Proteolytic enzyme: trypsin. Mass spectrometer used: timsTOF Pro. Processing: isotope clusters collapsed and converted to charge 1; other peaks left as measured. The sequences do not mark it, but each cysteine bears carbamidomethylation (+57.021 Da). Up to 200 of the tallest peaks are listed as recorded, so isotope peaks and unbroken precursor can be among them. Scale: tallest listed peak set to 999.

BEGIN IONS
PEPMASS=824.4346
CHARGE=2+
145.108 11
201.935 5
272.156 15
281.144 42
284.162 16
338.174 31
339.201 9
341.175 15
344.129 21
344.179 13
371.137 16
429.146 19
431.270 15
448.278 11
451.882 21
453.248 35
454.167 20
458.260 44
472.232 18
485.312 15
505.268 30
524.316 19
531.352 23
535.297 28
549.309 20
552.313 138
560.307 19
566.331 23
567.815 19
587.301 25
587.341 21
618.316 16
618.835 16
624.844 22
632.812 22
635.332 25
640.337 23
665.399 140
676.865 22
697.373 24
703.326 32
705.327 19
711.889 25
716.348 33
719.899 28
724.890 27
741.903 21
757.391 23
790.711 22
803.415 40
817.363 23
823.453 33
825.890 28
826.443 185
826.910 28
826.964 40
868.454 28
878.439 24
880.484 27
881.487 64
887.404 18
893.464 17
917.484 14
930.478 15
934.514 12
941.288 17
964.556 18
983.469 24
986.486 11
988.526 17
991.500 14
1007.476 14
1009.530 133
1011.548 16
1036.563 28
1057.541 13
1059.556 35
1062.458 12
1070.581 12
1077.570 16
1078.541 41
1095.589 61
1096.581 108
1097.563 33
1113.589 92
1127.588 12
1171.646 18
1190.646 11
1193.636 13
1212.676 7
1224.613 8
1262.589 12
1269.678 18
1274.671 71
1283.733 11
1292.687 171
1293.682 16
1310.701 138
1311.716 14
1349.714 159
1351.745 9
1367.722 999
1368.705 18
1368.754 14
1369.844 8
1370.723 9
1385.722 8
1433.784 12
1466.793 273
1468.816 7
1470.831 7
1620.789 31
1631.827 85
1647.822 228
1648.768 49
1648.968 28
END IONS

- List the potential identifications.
  VPAANVLSQESK(hib)GVY, 90%

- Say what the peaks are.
  y2 (281.144); y3 (338.174); b4 (339.201); b5 (453.248); internal-SK(hib)GV (458.260); b6-NH3 (535.297); b6 (552.313); internal-PAANVL (566.331); b7 (665.399); b14-H2O++ (724.890); y7-H2O (878.439); b9 (880.484); y8 (983.469); b10 (1009.530); b11-H2O (1078.541); b11 (1096.581); b12-H2O (1292.687); b12-H2O 13C (1293.682); b12 (1310.701); b13-H2O (1349.714); b13 (1367.722); b14 (1466.793)

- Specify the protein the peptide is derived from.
  Isovaleryl-CoA dehydrogenase, mitochondrial (Ivd, Q9JHI5), residues 261 to 275.

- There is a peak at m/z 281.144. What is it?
  The ion at m/z 281.144 is y2, corresponding to the last 2 residues (VY), charge 1+.

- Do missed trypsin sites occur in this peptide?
  No site was missed.

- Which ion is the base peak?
  Ion b13 is the peak at m/z 1367.722: the first 13 residues (VPAANVLSQESKG), charge 1+.